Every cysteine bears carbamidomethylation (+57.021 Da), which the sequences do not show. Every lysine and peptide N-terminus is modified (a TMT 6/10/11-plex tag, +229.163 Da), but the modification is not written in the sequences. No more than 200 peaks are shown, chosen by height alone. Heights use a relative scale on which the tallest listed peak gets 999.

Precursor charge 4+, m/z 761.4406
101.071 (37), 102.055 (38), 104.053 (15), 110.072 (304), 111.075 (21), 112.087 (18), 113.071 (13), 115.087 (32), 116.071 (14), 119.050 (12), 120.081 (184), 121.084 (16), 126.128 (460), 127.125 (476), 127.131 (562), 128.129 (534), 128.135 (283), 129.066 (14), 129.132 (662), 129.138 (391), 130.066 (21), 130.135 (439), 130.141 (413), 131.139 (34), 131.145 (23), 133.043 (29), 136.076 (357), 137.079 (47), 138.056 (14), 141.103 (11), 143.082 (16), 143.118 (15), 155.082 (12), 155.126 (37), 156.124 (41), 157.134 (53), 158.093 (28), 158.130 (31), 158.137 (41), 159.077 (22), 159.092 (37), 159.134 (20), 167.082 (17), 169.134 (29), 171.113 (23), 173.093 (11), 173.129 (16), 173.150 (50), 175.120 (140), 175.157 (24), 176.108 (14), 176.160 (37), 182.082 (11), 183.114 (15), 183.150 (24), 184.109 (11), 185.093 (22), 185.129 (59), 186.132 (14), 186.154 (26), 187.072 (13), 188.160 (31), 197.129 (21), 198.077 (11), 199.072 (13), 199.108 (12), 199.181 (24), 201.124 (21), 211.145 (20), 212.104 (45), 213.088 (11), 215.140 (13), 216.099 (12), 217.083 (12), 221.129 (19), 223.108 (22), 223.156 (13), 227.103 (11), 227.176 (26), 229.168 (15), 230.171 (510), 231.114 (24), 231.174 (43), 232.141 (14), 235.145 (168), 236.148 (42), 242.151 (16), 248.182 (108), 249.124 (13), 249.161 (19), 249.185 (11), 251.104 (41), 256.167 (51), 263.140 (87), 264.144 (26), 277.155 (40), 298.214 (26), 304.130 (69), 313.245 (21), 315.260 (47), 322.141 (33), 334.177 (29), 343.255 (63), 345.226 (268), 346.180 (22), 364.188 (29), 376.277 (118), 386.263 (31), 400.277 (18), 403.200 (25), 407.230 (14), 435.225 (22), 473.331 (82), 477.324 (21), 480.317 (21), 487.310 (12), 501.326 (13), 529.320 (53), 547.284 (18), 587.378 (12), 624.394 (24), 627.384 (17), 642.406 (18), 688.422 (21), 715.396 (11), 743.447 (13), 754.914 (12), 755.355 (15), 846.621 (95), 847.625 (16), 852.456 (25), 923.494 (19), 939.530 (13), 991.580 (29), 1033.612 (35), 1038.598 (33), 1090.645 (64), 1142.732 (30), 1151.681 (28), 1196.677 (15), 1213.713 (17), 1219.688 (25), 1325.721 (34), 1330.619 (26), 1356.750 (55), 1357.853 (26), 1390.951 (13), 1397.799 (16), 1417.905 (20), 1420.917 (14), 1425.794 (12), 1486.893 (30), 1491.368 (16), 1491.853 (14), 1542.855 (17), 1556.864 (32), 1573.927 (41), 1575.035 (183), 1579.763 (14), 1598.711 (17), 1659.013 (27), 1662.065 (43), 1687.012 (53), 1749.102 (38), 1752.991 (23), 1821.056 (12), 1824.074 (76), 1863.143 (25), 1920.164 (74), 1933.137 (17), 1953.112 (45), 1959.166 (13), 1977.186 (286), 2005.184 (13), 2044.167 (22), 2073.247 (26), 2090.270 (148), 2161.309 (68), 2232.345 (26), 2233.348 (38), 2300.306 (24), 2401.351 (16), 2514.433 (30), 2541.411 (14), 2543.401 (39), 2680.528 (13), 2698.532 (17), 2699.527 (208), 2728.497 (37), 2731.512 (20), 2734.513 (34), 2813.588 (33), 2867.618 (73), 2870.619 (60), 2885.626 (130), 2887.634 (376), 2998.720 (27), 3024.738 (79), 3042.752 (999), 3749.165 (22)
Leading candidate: LGELTGTVKESLHEVSKSDLGR [0.99]
Modified residues: only the fixed ones
Calculated mass: 3041.7329 Da
Error: +0.1 ppm
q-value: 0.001
Source protein: Mitochondrial import inner membrane translocase subunit TIM44 (TIMM44, O43615)
Organism: Homo sapiens
Precursor neutral mass: 3041.733 Da
Marked peaks:
102.055	Imm-E
110.072	Imm-H
111.075	Imm-H 13C
112.087	Imm-R-NH3
126.128	reporter
127.125	reporter
127.131	reporter
128.129	reporter
128.135	reporter
129.132	reporter
129.138	reporter
130.135	reporter
130.141	reporter
131.139	reporter
131.145	reporter
158.093	y1-NH3
175.120	y1
230.171	intact tag
231.174	intact tag 13C
232.141	y2
315.260	a1
343.255	b1
345.226	y3
400.277	b2
407.230	y9^3
501.326	a3
529.320	b3
547.284	y5
624.394	b4-H2O
642.406	b4
743.447	b5
991.580	y7
1090.645	y8
1219.688	y9
1356.750	y10
1357.853	b9
1397.799	b20-NH3^2
1486.893	b10
1556.864	y12
1573.927	b11
1659.013	a12
1687.012	b12
1824.074	b13
1953.112	b14
2300.306	y17
2401.351	y18
2514.433	y19
2680.528	b19-H2O
2698.532	b19
3042.752	parent

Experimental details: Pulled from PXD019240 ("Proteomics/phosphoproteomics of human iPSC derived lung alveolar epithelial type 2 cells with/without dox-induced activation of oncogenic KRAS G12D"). Organism: Homo sapiens. Protease used: trypsin. Instrument for these spectra: Q Exactive HF-X. Multiply charged fragments may be listed at their singly charged m/z, since the data were charge-deconvoluted.